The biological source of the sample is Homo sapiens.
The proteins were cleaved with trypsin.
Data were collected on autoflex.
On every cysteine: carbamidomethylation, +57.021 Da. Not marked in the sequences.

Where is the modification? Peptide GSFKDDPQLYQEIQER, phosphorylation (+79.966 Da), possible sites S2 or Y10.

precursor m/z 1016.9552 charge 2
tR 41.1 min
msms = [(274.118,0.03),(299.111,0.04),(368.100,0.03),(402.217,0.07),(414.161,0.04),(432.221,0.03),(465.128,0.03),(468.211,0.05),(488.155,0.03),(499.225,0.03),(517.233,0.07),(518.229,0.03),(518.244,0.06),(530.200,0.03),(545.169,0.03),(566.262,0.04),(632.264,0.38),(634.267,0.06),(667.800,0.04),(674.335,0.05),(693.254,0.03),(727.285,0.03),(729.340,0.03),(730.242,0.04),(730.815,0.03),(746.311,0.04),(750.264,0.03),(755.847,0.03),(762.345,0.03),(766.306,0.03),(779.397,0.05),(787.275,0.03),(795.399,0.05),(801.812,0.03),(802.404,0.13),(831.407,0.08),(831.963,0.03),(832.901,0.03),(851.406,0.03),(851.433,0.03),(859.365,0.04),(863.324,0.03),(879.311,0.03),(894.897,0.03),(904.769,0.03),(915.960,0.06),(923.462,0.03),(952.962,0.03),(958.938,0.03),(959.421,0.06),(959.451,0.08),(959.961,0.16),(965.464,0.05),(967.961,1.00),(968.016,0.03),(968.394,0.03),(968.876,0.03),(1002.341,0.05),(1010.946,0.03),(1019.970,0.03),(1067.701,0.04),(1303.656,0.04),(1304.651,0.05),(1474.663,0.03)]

The residue carrying it is S2: GS(+79.97)FKDDPQLYQEIQER. S2 fits b6 at 730.242, y13++ at 831.407 and y7 at 965.464; the alternative, Y10, fails to.

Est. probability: 99%
Interpreted peaks: 274.118 b3-H3PO4 | 402.217 b4-H3PO4 | 432.221 y3 | 517.233 b5-H3PO4 | 632.264 b6-H3PO4 | 730.242 b6 | 802.404 y6 | 831.407 y13++ | 965.464 y7 | 967.961 precursor-H3PO4++ | 1303.656 y10 | 1304.651 y10 13C